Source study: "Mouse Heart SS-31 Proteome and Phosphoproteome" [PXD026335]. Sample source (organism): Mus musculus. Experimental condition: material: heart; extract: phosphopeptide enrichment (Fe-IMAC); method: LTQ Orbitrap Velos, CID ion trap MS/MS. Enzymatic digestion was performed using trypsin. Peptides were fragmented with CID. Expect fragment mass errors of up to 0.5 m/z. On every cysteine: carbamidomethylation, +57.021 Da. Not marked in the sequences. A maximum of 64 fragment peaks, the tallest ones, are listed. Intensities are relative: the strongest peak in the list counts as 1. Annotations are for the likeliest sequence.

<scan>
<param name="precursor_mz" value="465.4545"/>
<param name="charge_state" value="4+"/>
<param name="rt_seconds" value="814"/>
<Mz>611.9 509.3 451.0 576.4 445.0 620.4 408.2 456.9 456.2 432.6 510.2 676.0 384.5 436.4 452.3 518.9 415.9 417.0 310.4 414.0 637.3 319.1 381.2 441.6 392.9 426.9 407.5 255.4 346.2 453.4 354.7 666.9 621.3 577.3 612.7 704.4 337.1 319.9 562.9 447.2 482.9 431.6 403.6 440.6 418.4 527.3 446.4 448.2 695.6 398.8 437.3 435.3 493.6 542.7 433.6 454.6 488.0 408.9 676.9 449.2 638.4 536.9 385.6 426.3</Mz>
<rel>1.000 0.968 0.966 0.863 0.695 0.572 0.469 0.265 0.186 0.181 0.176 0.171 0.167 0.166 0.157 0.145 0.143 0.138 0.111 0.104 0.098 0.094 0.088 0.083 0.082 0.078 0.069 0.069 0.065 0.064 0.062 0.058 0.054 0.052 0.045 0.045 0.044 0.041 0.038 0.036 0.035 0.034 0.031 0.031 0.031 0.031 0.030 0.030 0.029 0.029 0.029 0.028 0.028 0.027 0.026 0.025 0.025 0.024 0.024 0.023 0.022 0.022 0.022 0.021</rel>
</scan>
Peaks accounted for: b11++ at 611.9 | y5 at 509.3 | b12+++ at 451.0 | b10++ at 576.4 | b11+++ at 408.2 | y5 iso1 at 510.2 | b12++ at 676.0 | y4 at 452.3 | b9++ at 518.9 | y6 at 637.3 | y3 at 381.2 | y4 iso1 at 453.4 | b11-H3PO4++ at 562.9 | b10-H3PO4++ at 527.3 | y6 iso1 at 638.4
Peptide matches:
#1 KRHS[Phospho]GDFGADAQGAM[Oxidation]SK | 98%
Mass error: +3.2 ppm
Matched intensity: 55%
Cleavages seen: 6 of 16
Source protein: Myoglobin (Mb, P04247)
Position in protein: 118-134
Protein's organism: Mus musculus
Observed mass: 1857.789 Da
Residues the ladder does not order: K1-A9, M15-K17